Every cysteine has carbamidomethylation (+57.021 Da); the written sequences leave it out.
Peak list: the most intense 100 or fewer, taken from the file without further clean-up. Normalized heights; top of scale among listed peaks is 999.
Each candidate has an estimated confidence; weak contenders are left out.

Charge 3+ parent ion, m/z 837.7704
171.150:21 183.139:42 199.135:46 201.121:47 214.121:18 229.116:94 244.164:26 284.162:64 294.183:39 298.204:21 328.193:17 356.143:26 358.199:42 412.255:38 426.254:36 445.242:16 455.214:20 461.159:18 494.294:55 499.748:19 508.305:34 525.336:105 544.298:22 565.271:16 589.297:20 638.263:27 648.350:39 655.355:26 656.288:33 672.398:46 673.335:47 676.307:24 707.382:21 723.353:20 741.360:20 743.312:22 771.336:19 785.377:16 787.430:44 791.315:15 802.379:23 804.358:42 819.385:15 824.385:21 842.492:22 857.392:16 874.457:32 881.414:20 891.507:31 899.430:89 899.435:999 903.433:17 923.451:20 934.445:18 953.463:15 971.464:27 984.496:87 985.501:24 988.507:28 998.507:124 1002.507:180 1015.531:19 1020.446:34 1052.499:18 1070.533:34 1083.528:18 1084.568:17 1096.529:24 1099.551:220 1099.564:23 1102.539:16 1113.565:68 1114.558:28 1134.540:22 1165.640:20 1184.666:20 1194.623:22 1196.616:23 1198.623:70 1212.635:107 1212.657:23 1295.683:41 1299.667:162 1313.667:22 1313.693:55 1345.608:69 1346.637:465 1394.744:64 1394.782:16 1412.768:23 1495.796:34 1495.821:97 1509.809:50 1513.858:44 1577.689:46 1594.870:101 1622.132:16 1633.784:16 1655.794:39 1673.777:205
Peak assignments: 899.44: y8+, 1099.55: y10+, 1002.51: b9+, 1299.67: y12+, 998.51: y9+, 525.34: b5+, 1594.87: b15-H2O+, 1495.82: b14-H2O+, 229.12: internal EV, 984.50: b9-H2O+, 1198.62: y11+, 1394.74: y13-H2O+, 1313.69: b12+, 1509.81: y14+, 673.34: y6+, 201.12: internal TV, 672.40: b6+, 199.14: b2+, 1513.86: b14+, 787.43: b7+, 358.20: y3+, 1295.68: b12-H2O+, 412.26: b4+, 508.31: b5-NH3+, 656.29: internal PEEVSN, 874.46: b8+, 655.36: y6-H2O+, 244.16: y2+, 356.14: internal PEE, 985.50: b9-H2O+ isotope, 802.38: y7+, 1412.77: b13+, 1099.56: b10+, 1212.66: b11+, 1194.62: b11-H2O+, 544.30: y5+, 171.15: a2+, 298.20: b3+, 455.21: internal VPEE, 881.41: y8-H2O+, 1184.67: a11+, 499.75: y9++, 214.12: y4-H2O++, 785.38: y7-NH3+, 445.24: y4+, 1394.78: b13-H2O+
Potential peptides:
#1 VVVNLFDSQPITVTVPEEVSNPK [0.99]
Matched intensity: 60%
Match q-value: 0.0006
Protein: Clusterin (Clusterin, A0A5N4CB25)
Species: Camelus dromedarius
Neutral mass: 2510.289 Da

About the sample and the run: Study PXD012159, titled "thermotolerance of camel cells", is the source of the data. The specimen is from Camelus dromedarius. Sample conditions: material: cells. The proteins had been digested by trypsin. Acquisition was done on TripleTOF 5600.